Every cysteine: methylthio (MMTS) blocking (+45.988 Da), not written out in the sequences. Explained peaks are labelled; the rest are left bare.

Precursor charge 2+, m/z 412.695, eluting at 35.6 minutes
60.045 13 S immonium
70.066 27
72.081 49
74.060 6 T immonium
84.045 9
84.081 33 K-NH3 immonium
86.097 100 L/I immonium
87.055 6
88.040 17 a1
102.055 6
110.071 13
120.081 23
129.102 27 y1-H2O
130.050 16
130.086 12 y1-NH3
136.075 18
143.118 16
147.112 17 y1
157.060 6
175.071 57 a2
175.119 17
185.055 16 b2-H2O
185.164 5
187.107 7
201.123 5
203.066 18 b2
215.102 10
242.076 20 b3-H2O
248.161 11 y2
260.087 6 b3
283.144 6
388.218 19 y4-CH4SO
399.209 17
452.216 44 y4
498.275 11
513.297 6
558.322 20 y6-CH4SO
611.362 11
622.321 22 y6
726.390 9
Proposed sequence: DSGIGM[Oxidation]TK
Confidence: 99%
Matched intensity: 61%
Cleavages seen: 5 of 7
Precursor neutral mass: 823.375 Da
Stretches of unproven order: D1-S2, G5-M6

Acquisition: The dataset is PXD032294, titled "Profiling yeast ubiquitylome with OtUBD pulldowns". The sample is from Saccharomyces cerevisiae. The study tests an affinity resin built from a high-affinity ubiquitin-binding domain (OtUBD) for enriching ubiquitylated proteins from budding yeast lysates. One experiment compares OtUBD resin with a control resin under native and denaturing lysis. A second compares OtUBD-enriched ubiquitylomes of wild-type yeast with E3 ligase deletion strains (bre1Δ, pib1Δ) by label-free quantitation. Sample details: material: whole cell lysate, affinity pulldown eluate; medium: YPD; time: mid-exponential phase. The proteins were cleaved with trypsin. The mass spectrometer used for acquisition was Q Exactive.